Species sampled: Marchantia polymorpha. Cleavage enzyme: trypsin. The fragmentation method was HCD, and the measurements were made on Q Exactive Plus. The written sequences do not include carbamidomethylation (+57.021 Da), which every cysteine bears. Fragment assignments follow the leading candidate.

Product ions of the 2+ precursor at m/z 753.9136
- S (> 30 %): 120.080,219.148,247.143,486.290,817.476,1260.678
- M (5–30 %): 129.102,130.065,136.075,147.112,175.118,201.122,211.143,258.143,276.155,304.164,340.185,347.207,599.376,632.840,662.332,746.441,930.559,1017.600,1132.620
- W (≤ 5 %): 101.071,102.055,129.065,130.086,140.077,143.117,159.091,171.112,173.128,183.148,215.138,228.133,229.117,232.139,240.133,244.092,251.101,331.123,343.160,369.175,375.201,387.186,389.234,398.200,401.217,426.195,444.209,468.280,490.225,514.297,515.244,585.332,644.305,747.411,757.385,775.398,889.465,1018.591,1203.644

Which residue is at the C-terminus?
K, lysine.

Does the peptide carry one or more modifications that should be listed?
No, none.

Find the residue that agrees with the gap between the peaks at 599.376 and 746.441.
Taking the difference yields 147.065, in agreement with phenylalanine (F), residue mass 147.068.

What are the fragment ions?
147.112 = y1, 276.155 = y2, 389.234 = y3, 486.290 = y4, 599.376 = y5, 746.441 = y6, 817.476 = y7, 930.559 = y8, 1017.600 = y9, 1132.620 = y10, 1260.678 = y12, 247.143 = b2, 304.164 = b3, 375.201 = b4, 490.225 = b5, 129.102 = y1-H2O, 130.086 = y1-NH3, 258.143 = y2-H2O, 468.280 = y4-H2O, 219.148 = a2, 347.207 = a4, 101.071 = int. GA-CO, 129.065 = int. GA, 173.128 = int. SL-CO, 183.148 = int. LP-CO, 201.122 = int. SL, 211.143 = int. LP, 228.133 = int. VGA, 244.092 = int. GAD, 331.123 = int. GADS, 340.185 = int. PLE, 343.160 = int. VGAD, 387.186 = int. ADSL, 102.055 = imm. E, 120.080 = imm. F

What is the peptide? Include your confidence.
  FVGADSLAFLPLEK | 99%

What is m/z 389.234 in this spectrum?
What appears at m/z 389.234 is y3, namely the last 3 residues (LEK), charge 1+.

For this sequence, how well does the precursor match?
A theoretical m/z of 753.9138 puts the error at -0.2 ppm.

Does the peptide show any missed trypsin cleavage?
Missed sites: 0.

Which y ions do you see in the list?
y1, y2, y3, y4, y5, y6, y7, y8, y9, y10 and y12.